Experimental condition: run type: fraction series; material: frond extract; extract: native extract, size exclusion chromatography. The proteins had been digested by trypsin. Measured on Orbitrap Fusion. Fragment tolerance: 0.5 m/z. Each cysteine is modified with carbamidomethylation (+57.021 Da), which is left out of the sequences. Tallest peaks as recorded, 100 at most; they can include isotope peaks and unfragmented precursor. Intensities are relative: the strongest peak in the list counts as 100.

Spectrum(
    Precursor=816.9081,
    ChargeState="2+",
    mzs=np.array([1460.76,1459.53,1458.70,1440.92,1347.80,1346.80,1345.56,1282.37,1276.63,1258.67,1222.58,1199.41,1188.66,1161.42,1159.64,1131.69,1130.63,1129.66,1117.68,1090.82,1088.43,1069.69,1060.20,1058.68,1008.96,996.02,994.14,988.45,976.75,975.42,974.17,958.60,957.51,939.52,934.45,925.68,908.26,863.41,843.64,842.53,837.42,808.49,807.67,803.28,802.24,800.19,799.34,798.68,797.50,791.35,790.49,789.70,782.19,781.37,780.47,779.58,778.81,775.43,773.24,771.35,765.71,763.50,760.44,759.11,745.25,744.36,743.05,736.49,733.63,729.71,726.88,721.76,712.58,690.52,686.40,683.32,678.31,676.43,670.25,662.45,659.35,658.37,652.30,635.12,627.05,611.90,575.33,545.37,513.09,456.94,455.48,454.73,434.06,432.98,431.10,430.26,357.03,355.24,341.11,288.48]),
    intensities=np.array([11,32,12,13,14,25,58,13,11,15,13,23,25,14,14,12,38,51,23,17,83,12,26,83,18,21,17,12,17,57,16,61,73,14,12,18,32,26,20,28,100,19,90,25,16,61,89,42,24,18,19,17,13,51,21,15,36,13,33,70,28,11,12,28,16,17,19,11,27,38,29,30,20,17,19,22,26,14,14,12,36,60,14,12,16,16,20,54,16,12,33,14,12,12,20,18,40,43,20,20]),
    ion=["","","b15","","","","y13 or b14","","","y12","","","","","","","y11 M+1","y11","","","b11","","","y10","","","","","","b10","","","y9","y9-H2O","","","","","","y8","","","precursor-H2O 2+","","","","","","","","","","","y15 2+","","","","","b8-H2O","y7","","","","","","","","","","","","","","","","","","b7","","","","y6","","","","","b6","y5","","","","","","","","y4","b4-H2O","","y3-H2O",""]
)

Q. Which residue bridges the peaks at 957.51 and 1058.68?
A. Gap: 101.17 | Match: threonine (T) | Residue mass: 101.05

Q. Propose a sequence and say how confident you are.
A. ATDSEATDAILDAALR
Confidence in the match: 99%

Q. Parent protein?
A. Pyruvate kinase (KP509_39G012000, A0A8T2PYX1), residues 461 to 476.

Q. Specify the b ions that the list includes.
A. b6, b7, b10, b11 and b15.